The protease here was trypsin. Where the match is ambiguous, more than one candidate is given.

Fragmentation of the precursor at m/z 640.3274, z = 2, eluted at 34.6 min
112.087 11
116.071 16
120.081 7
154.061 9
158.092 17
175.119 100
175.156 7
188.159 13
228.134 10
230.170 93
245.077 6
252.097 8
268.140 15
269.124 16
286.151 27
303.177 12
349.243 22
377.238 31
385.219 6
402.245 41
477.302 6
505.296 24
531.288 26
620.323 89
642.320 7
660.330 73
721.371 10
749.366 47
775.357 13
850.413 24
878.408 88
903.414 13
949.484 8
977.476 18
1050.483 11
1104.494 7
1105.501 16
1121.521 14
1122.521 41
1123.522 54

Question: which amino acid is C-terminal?
Arginine (R).

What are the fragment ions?
175.119 [y1 +R], 303.177 [y2 +Q], 402.245 [y3 +V], 531.288 [y4 +E], 660.330 [y5 +E], 775.357 [y6 +D], 903.414 [y7 +Q], 377.238 [b1 +(+229.16)-F], 505.296 [b2 +Q], 620.323 [b3 +D], 749.366 [b4 +E], 878.408 [b5 +E], 977.476 [b6 +V], 158.092 [y1-NH3], 286.151 [y2-NH3], 385.219 [y3-NH3], 642.320 [y5-H2O], 349.243 [a1], 477.302 [a2], 721.371 [a4], 850.413 [a5], 949.484 [a6], 228.134 [VQ internal], 245.077 [DE internal], 112.087 [immonium R-NH3], 120.081 [immonium F], 230.170 [tag ion]

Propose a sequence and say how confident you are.
(+229.16)-FQDEEVQR, probability 0.99

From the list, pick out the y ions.
y1, y2, y3, y4, y5, y6 and y7.

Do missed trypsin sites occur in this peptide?
No site was missed.